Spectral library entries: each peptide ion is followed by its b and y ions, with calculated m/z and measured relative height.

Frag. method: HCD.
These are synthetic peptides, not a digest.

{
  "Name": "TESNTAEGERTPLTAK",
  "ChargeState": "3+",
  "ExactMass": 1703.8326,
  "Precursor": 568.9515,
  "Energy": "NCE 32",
  "ms2": [[147.113,179,"y1"],[218.150,118,"y2"],[231.098,362,"b2"],[318.130,29,"b3"],[319.198,84,"y3"],[486.777,55,"y9++"],[529.334,47,"y5"],[551.299,60,"y10++"],[586.817,182,"y11++"],[637.341,188,"y12++"],[694.362,199,"y13++"],[737.878,1000,"y14++"],[802.400,107,"y15++"],[972.547,68,"y9"]]
}

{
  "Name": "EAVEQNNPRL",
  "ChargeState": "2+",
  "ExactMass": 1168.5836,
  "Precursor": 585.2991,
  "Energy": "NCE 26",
  "ms2": [[132.102,17,"y1"],[201.087,458,"b2"],[288.203,57,"y2"],[300.155,201,"b3"],[371.204,97,"y6++"],[385.256,700,"y3"],[429.198,80,"b4"],[435.725,135,"y7++"],[485.259,308,"y8++"],[499.299,317,"y4"],[519.752,25,"b9++"],[520.778,46,"y9++"],[557.257,44,"b5"],[613.342,664,"y5"],[671.299,26,"b6"],[741.400,784,"y6"],[785.342,46,"b7"],[870.443,1000,"y7"],[969.511,277,"y8"],[1040.548,15,"y9"]]
}

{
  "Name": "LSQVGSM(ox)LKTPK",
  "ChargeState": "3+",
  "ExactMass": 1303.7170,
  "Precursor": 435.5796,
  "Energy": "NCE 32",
  "ms2": [[147.113,241,"y1"],[201.123,376,"b2"],[244.166,1000,"y2"],[293.700,10,"y5++"],[329.182,64,"b3"],[345.213,478,"y3"],[367.217,121,"y6++"],[410.733,190,"y7++"],[428.250,17,"b4"],[439.244,837,"y8++"],[473.308,208,"y4"],[488.778,558,"y9++"],[552.808,52,"y10++"],[586.392,219,"y5"],[596.324,282,"y11++"],[719.339,7,"b7"],[820.460,109,"y7"],[877.481,609,"y8"],[976.550,241,"y9"]]
}

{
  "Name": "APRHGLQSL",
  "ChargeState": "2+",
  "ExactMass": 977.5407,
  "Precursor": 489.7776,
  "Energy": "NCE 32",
  "ms2": [[110.071,192,"H immonium"],[132.102,406,"y1"],[219.134,396,"y2"],[260.143,104,"b5++"],[316.685,277,"b6++"],[325.198,351,"b3"],[380.714,1000,"b7++"],[424.230,419,"b8++"],[462.257,221,"b4"],[519.279,312,"b5"],[632.363,850,"b6"],[760.421,368,"b7"]]
}

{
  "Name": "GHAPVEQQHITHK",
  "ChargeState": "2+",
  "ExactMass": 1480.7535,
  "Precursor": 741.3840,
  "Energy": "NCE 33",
  "ms2": [[195.088,973,"b2"],[266.125,1000,"b3"],[284.172,122,"y2"],[385.219,154,"y3"],[635.362,127,"y5"],[644.344,416,"y11++"],[719.347,161,"b7"],[984.465,101,"b9"],[1020.522,120,"y8"],[1216.643,897,"y10"],[1287.680,257,"y11"]]
}